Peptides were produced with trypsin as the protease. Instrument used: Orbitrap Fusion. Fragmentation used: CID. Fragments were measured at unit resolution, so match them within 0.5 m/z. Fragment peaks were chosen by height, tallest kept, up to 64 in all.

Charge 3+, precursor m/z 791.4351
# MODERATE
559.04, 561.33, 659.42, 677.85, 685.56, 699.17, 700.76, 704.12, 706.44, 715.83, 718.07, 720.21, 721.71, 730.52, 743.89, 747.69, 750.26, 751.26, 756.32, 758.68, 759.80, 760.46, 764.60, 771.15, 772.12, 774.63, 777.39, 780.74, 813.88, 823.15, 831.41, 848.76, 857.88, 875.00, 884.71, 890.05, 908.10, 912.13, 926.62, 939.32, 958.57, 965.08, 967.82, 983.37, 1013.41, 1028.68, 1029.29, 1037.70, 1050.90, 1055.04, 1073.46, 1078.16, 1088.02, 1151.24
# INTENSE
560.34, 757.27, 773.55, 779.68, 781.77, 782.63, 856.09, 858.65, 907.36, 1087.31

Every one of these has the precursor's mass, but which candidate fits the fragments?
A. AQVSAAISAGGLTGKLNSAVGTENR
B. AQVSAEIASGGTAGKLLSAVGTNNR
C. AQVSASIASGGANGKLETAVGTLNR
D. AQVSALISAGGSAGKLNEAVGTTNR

Best fit: C
Matches among the b and y ions: 9 for A, 9 for B, 17 for C and 6 for D.

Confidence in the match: 0.99
Labelled peaks: 560.34 is y5; 561.33 is y5 iso1; 659.42 is y6; 730.52 is y7; 751.26 is y15++; 779.68 is y16++; 823.15 is y17++; 831.41 is y8; 858.65 is y18++; 907.36 is b20++; 958.57 is y20++; 1037.70 is y22++; 1073.46 is y10; 1087.31 is y23++; 1151.24 is y24++